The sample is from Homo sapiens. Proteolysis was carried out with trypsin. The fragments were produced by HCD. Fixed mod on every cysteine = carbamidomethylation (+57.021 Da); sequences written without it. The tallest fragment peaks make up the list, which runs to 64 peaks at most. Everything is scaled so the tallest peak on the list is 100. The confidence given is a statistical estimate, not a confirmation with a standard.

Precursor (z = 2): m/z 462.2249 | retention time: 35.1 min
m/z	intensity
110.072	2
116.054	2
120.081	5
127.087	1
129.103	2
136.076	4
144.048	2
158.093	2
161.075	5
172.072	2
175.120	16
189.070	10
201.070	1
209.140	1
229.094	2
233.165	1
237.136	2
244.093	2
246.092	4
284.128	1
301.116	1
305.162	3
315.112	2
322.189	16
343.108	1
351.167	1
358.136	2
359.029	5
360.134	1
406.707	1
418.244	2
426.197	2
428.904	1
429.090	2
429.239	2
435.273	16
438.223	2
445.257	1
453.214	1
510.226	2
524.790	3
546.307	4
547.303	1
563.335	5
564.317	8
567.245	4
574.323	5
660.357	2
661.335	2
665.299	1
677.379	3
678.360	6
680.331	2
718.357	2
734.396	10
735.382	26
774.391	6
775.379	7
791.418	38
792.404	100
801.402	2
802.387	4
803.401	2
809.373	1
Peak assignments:
175.120: y1
322.189: y2
435.273: y3
564.317: y4
678.360: y5
735.382: y6
792.404: y7
189.070: b2
246.092: b3
360.134: b4
158.093: y1-NH3
305.162: y2-NH3
418.244: y3-NH3
546.307: y4-H2O
661.335: y5-NH3
718.357: y6-NH3
775.379: y7-NH3
343.108: b4-NH3
161.075: a2
172.072: GN internal
229.094: GGN internal
244.093: NQ[+0.9840] internal
301.116: GNQ[+0.9840] internal
358.136: GGNQ[+0.9840] internal
120.081: imm F
Peptide: MGGNQ[+0.9840]LFR
ID confidence: 90%
Other possibilities: MGGN[+0.9840]QLFR (10%)
Positional isomers that this scan does not fully resolve.
Modifications: deamidation on Q5
Calculated mass: 922.4331 Da
Precursor mass error: +2.3 ppm
Explained intensity: 65%
Bond coverage: 7 of 7
Organism: Homo sapiens
Observed mass: 922.435 Da
Order not fixed by the main ion series: none